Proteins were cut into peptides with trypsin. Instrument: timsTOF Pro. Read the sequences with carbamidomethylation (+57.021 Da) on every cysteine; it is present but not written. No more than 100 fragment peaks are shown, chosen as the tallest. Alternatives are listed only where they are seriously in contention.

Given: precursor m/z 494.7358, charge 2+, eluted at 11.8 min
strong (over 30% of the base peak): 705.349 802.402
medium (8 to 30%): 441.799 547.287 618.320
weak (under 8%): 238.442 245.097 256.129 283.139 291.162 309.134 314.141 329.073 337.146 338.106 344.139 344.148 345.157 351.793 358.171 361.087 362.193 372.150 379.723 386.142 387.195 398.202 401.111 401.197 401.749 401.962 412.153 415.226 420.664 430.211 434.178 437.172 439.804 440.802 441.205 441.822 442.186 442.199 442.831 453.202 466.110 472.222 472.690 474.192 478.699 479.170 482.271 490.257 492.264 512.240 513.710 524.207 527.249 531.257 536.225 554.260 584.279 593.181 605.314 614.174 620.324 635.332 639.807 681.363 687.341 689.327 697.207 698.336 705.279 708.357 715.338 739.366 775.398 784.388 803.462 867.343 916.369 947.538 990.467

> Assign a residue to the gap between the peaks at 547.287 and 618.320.
They sit 71.033 apart, and that matches alanine (A) (residue mass 71.037).

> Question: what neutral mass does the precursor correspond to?
Mass (neutral) 987.457 Da, computed as (m/z − 1.00728) × 2.

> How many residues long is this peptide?
Its length is 12 residues.

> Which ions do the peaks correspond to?
256.129 (a3), 291.162 (y3), 415.226 (y5-H2O), 441.205 (internal PSAGGA), 442.199 (b5), 490.257 (y6), 547.287 (y7), 618.320 (y8), 687.341 (y9-H2O), 705.349 (y9), 784.388 (y10-H2O), 802.402 (y10)

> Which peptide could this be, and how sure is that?
DAPSAGGAAGSK (prob. 0.99)

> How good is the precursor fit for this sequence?
Calculated m/z: 494.7383; error: -5.1 ppm.

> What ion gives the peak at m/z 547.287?
That's y7 at m/z 547.287, in other words the last 7 residues (GGAAGSK), charge 1+.

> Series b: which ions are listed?
b5.

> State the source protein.
Two-component response regulator chvI (chvI, A0A0H3C437), residues 125 to 136.